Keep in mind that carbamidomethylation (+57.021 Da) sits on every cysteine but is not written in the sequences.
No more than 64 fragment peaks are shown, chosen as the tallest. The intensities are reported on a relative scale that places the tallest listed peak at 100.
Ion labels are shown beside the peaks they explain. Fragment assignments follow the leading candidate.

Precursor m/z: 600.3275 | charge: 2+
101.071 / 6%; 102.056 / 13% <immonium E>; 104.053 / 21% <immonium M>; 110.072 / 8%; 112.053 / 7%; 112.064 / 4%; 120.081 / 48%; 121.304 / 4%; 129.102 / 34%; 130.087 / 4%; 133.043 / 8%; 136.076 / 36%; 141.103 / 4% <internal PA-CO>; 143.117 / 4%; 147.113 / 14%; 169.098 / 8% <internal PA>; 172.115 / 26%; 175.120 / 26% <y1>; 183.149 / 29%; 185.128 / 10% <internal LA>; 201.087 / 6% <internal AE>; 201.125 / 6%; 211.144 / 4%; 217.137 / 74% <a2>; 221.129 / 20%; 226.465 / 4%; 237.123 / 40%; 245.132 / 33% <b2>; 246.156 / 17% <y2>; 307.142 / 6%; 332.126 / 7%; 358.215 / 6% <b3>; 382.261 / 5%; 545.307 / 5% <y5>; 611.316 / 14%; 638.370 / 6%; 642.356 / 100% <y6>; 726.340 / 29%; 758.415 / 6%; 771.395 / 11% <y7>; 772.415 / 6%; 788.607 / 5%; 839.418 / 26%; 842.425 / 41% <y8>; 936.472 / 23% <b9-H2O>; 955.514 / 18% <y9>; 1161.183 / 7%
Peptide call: MLLAEPAVEAR [firm, 99%]
PTMs: none | Theoretical neutral mass: 1198.6380 Da | Precursor mass error: +2.0 ppm | Intensity explained: 50% | Backbone bonds with an ion: 7 of 10 | Source protein: L-serine dehydratase (sdhB, S5ZXI8) | Residues: 31-41

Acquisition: The sample: organism: Treponema pedis; material: cell pellet. Protein digestion was performed with trypsin. Measured on Q Exactive.